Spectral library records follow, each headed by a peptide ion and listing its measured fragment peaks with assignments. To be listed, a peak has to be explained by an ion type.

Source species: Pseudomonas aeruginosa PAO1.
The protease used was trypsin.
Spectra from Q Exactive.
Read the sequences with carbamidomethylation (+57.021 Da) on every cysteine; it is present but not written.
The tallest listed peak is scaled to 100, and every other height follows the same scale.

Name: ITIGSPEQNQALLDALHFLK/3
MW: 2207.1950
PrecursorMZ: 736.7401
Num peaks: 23
171.112 10 IG internal
185.090 8 SP internal
187.143 100 a2
197.128 43 b2-H2O
199.108 9 PE-CO internal
215.138 79 b2
227.102 27 PE internal
243.108 8 QN internal
258.143 10 IGS internal
260.196 16 y2
300.155 11 LDA internal
310.212 18 b3-H2O
355.160 42 PEQ internal
407.264 14 y3
544.322 40 y4
728.437 13 y6
843.467 36 y7
868.979 52 y15²⁺
869.474 62 y15²⁺ isotope
956.550 56 y8
1069.630 36 y9
1070.643 37 y9 isotope
1140.666 36 y10
Assignment confidence: 99%